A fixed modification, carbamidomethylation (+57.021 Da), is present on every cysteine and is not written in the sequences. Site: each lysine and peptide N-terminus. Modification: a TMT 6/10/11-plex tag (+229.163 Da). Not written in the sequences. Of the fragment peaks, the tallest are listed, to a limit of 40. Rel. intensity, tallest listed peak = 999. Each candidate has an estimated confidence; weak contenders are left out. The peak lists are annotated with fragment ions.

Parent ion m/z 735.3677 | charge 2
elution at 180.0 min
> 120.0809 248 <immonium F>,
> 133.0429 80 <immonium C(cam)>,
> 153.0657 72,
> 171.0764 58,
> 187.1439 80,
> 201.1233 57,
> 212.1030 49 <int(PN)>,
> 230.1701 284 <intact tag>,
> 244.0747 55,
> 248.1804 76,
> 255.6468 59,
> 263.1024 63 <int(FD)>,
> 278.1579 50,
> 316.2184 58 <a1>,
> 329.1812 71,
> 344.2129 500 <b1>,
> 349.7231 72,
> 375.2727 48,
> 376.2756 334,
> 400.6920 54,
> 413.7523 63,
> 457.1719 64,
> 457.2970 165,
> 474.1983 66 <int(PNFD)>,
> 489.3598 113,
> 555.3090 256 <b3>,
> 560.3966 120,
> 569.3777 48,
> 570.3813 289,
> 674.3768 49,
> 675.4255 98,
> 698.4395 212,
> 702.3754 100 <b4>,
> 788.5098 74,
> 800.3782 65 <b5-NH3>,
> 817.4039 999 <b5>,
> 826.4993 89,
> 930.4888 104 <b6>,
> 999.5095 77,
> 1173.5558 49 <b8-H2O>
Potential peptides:
- NPNFDICTLF 99%
Modified residues: only the fixed ones; Monoisotopic mass: 1468.7223 Da; Error: -1.0 ppm; Backbone bonds with an ion: 5 of 9; Source protein: Dysferlin (DYSF, O75923); Protein positions: 1377-1386; Order not shown by the fragments: P2-N3, C7-F10

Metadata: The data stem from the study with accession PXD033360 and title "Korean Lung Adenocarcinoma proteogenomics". Source organism: Homo sapiens. Protease for the digest: trypsin. Instrument: Q Exactive; fragmentation: HCD.